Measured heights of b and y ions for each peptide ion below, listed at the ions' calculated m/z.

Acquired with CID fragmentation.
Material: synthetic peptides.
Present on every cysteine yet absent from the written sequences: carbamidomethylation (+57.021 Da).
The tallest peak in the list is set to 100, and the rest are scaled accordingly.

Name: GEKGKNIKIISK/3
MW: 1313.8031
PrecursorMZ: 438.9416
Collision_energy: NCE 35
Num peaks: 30
147.113 10 y_1
186.598 9 b_4²⁺
187.071 13 b_2
234.145 20 y_2
250.645 2 b_5²⁺
294.708 4 y_5²⁺
307.666 7 b_6²⁺
315.166 4 b_3
347.229 16 y_3
351.250 10 y_6²⁺
364.208 14 b_7²⁺
408.271 24 y_7²⁺
428.256 21 b_8²⁺
460.313 50 y_4
472.319 16 y_8²⁺
484.798 18 b_9²⁺
500.829 100 y_9²⁺
541.340 75 b_10²⁺
564.877 79 y_10²⁺
584.856 55 b_11²⁺
588.408 28 y_5
614.326 5 b_6
629.398 1 y_11²⁺
701.492 7 y_6
727.410 15 b_7
815.535 7 y_7
855.505 7 b_8
943.630 1 y_8
968.589 2 b_9
1000.651 3 y_9

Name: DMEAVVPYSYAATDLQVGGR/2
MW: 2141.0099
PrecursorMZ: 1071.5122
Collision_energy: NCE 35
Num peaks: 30
376.117 1 b_3
388.230 2 y_4
447.154 5 b_4
516.289 2 y_5
546.223 15 b_5
629.373 3 y_6
645.291 19 b_6
744.400 4 y_7
749.370 4 y_14²⁺
798.904 5 y_15²⁺
845.448 6 y_8
883.957 1 y_17²⁺
905.407 2 b_8
916.485 7 y_9
948.479 2 y_18²⁺
987.522 7 y_10
992.439 3 b_9
1150.585 6 y_11
1155.503 2 b_10
1226.540 4 b_11
1237.617 6 y_12
1297.577 4 b_12
1398.625 2 b_13
1400.680 2 y_13
1497.733 100 y_14
1596.802 15 y_15
1626.736 2 b_15
1695.870 1 y_16
1754.794 3 b_16
1853.863 3 b_17

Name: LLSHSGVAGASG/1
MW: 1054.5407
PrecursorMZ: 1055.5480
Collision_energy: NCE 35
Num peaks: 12
451.266 3 b_4
538.298 9 b_5
595.320 3 b_6
605.289 6 y_8
694.388 45 b_7
742.348 16 y_9
765.425 48 b_8
822.447 22 b_9
829.380 24 y_10
893.484 100 b_10
942.464 4 y_11
980.516 56 b_11

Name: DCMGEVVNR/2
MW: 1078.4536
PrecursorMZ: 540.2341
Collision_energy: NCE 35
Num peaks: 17
175.119 5 y_1
244.153 2 y_4²⁺
276.065 56 b_2
289.162 30 y_2
388.230 47 y_3
402.705 4 y_7²⁺
407.105 26 b_3
464.127 11 b_4
482.721 9 y_8²⁺
487.299 48 y_4
593.169 24 b_5
616.341 17 y_5
673.363 100 y_6
692.238 28 b_6
791.306 21 b_7
804.403 88 y_7
905.349 7 b_8

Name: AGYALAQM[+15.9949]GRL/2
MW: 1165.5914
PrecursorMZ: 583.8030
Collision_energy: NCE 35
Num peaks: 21
288.203 4 y_2
292.129 13 b_3
345.224 23 y_3
346.181 5 y_6²⁺
363.166 23 b_4
402.723 6 y_7²⁺
438.242 6 y_8²⁺
476.250 36 b_5
492.260 24 y_4
518.256 95 b_10²⁺
519.774 26 y_9²⁺
547.287 35 b_6
548.284 19 y_10²⁺
620.318 59 y_5
675.346 15 b_7
691.356 100 y_6
804.440 47 y_7
822.381 18 b_8
875.477 18 y_8
879.403 4 b_9
1035.504 2 b_10

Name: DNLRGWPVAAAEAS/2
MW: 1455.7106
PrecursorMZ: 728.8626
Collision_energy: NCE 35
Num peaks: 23
306.130 2 y_3
343.161 3 b_3
377.167 3 y_4
448.204 3 y_5
499.262 3 b_4
505.264 2 b_9²⁺
519.241 7 y_6
540.783 7 b_10²⁺
556.284 1 b_5
576.301 19 b_11²⁺
614.328 2 y_12²⁺
618.309 2 y_7
640.823 71 b_12²⁺
671.349 2 y_13²⁺
676.341 100 b_13²⁺
715.362 18 y_8
742.363 37 b_6
938.484 16 b_8
958.463 2 y_10
1009.521 16 b_9
1080.558 19 b_10
1151.596 11 b_11
1280.638 3 b_12

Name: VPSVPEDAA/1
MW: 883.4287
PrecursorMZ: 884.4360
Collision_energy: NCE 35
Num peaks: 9
284.160 2 b_3
383.229 4 b_4
502.214 100 y_5
601.283 5 y_6
609.324 6 b_6
688.315 2 y_7
724.351 19 b_7
785.368 13 y_8
795.388 16 b_8

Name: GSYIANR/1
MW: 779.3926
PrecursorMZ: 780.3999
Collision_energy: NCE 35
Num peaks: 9
289.162 27 y_2
308.124 100 b_3
360.199 32 y_3
421.208 78 b_4
473.283 75 y_4
492.245 72 b_5
606.288 22 b_6
636.346 60 y_5
723.378 12 y_6

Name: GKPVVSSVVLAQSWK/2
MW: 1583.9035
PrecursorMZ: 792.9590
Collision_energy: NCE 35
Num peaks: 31
333.192 5 y_2
382.245 4 b_4
420.224 15 y_3
465.774 2 y_8²⁺
481.313 13 b_5
509.290 1 y_9²⁺
548.283 18 y_4
552.806 4 y_10²⁺
568.345 9 b_6
583.351 2 b_12²⁺
602.340 3 y_11²⁺
619.320 34 y_5
655.377 8 b_7
700.401 100 y_13²⁺
719.906 7 b_14²⁺
732.404 30 y_6
754.446 24 b_8
764.448 6 y_14²⁺
831.472 44 y_7
853.514 17 b_9
930.541 18 y_8
966.598 17 b_10
1017.573 25 y_9
1037.635 16 b_11
1104.605 72 y_10
1165.694 12 b_12
1203.673 32 y_11
1252.726 5 b_13
1302.742 6 y_12
1399.794 52 y_13
1438.805 4 b_14

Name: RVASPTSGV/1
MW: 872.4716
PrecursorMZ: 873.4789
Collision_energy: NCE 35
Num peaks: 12
256.177 8 b_2
327.214 15 b_3
363.187 4 y_4
414.246 51 b_4
460.240 96 y_5
511.299 6 b_5
547.272 37 y_6
612.346 31 b_6
618.309 5 y_7
699.378 44 b_7
717.378 16 y_8
756.400 100 b_8

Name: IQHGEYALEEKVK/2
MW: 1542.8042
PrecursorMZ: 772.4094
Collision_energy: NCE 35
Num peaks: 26
242.150 1 b_2
246.181 2 y_2
374.276 3 y_3
379.209 9 b_3
503.319 6 y_4
554.798 2 y_9²⁺
565.273 7 b_5
583.309 1 y_10²⁺
632.361 5 y_5
649.822 5 b_11²⁺
651.838 100 y_11²⁺
699.357 14 b_12²⁺
715.867 7 y_12²⁺
728.336 18 b_6
745.445 9 y_6
799.373 5 b_7
816.483 8 y_7
912.457 5 b_8
979.546 14 y_8
1041.500 10 b_9
1108.589 5 y_9
1165.610 34 y_10
1170.543 9 b_10
1298.638 2 b_11
1302.669 18 y_11
1397.706 2 b_12